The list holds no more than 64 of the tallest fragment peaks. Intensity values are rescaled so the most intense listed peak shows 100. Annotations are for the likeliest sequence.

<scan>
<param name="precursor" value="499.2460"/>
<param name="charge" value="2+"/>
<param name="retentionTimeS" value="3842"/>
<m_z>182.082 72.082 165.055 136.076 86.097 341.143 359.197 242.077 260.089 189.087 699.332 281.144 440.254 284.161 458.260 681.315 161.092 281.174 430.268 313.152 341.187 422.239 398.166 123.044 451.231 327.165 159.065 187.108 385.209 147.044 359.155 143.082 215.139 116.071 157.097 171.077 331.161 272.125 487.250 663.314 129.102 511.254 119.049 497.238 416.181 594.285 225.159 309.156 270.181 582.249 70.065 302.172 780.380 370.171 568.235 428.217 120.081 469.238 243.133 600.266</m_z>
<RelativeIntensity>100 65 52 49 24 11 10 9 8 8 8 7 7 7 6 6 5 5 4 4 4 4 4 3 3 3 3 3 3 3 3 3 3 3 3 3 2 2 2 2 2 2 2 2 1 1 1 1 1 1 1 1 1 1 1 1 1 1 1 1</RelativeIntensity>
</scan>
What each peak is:
y1 182.082
b2 189.087
b3 302.172
b4 359.197
b5 458.260
b2-H2O 171.077
b3-H2O 284.161
b4-H2O 341.187
b5-H2O 440.254
b8-H2O 699.332
a2 161.092
a5 430.268
internal-GV-CO 129.102
internal-GV 157.097
internal-SV 187.108
internal-TI 215.139
internal-DGS-H2O 242.077
internal-DGS 260.089
internal-IGV 270.181
internal-GVD 272.125
internal-VDGS 359.155
internal-IGVD 385.209
Imm-V 72.082
Imm-L/I 86.097
Imm-Y 136.076
Peptide matches: {"STIGVDGSVY": 0.99}
PTMs: none | Molecular formula: C43H68N10O17 | Matched intensity: 71% | Cleavages seen: 5 of 9 | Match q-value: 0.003 | Source protein: Hexokinase-2 (HK2, P52789) | Protein positions: 408-417 | Order not fixed by the main ion series: S1-T2, D6-V9

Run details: Sample species: Homo sapiens. No protease was used to prepare these peptides. Spectra from orbitrap.